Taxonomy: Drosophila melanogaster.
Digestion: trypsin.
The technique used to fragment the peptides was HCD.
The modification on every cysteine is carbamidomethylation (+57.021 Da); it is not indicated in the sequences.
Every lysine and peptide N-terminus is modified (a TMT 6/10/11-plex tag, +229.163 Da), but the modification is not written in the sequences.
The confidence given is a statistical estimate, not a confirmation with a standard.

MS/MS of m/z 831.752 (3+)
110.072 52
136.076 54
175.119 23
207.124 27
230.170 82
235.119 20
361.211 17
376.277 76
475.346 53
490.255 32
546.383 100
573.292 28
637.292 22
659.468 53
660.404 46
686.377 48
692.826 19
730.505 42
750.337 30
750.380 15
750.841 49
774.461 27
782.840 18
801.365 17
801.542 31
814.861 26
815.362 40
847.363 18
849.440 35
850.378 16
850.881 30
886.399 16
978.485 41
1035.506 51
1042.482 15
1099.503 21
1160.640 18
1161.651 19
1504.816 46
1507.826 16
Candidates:
1. MEM[Oxidation]LYEGPHDDEAAIAVK - 99%
Mods: oxidation on M3
Formula: C103[13C]8H175N23[15N]2O35S2
Theoretical neutral mass: 2492.2333 Da
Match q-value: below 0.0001
Source protein: Eukaryotic translation elongation factor 2 (eEF2, P13060)
Location: 355-372
Protein's organism: Drosophila melanogaster
Peak annotations:
110.072	Imm-H
136.076	Imm-Y
207.124	int(PH-CO)
230.170	whole tag
235.119	int(PH)
361.211	b1
376.277	y1
475.346	y2
490.255	b2
546.383	y3
573.292	b3-CH4SO
637.292	b3
659.468	y4
686.377	b4-CH4SO
730.505	y5
750.380	b4
801.542	y6
849.440	b5-CH4SO
978.485	b6-CH4SO
1035.506	b7-CH4SO
1042.482	b6
1099.503	b7
1160.640	y9
1161.651	y9 iso1